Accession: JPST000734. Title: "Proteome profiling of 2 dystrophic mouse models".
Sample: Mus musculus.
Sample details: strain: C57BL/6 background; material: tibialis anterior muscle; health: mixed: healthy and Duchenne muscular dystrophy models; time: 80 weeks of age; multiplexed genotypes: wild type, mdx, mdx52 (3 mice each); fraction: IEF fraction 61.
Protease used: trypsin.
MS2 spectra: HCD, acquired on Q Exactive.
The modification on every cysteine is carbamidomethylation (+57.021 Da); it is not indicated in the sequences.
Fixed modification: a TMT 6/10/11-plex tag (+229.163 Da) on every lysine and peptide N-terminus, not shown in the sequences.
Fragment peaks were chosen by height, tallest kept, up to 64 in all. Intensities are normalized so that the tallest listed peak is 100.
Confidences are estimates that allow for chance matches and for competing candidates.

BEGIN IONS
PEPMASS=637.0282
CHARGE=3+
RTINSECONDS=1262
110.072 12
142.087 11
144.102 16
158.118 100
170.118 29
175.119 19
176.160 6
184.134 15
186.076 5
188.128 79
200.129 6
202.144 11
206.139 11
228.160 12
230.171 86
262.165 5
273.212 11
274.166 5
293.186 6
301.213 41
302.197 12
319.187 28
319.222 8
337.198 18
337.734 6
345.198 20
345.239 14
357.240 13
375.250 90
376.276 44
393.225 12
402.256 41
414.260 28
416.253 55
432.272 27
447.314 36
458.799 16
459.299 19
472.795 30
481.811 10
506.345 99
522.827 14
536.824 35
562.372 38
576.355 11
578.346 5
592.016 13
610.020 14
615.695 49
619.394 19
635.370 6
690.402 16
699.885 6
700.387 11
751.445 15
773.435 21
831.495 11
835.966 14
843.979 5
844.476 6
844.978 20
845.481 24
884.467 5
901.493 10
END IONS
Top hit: DKEIQM(ox)NEAK [firm, 99%]
Mods: oxidation on M6
Elemental formula: C73[13C]12H144N17[15N]3O26S
Monoisotopic mass: 1908.0595 Da
Precursor error: +1.7 ppm
Share of listed intensity explained: 29%
Cleavages seen: 8 of 9
Protein: Autophagy-related protein 16-1 (Atg16l1, Q8C0J2)
Protein positions: 121-130
Observed mass: 1908.063 Da
Peaks accounted for:
whole tag: 230.17
b3++: 416.25
parent-CH4SO+++: 615.70
y1+: 376.28
y2+: 447.31
b5++: 536.82
b4++: 472.80
y5-CH4SO+: 773.44
b1+: 345.20
y4+: 690.40
b3+: 831.50
y3+: 576.36
y6-CH4SO+: 901.49